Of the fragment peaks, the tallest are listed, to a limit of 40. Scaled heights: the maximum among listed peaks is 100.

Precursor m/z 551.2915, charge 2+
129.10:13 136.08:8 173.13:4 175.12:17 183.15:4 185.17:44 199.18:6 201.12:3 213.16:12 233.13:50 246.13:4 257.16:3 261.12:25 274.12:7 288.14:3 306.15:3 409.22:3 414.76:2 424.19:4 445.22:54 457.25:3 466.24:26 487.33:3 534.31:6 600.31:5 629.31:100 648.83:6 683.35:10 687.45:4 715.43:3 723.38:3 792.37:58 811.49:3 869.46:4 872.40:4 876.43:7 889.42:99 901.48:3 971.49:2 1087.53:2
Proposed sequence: VLPYYGYAR, 99%
PTMs: none
Monoisotopic mass: 1100.5655 Da
Explained intensity: 81%
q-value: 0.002
Measured neutral mass: 1100.568 Da
Assigned peaks: 175.12 y1, 409.22 y3, 466.24 y4, 629.31 y5, 792.37 y6, 889.42 y7, 445.22 y7^2, 213.16 b2, 872.40 y7-NH3, 185.17 a2, 233.13 PY-CO internal, 261.12 PY internal, 424.19 PYY internal, 136.08 imm. Y

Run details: Organism(s): Desulfofundulus sp. TPOSR. Sample conditions: strain: TPOSR (DSM 110707); genome: GCF_011393055.1; material: cells; treatment: lactate (20 mM) as electron donor; time: mid-exponential phase. The sample was digested using trypsin. For these measurements the instrument was Orbitrap Exploris 480 and fragmentation was done by HCD.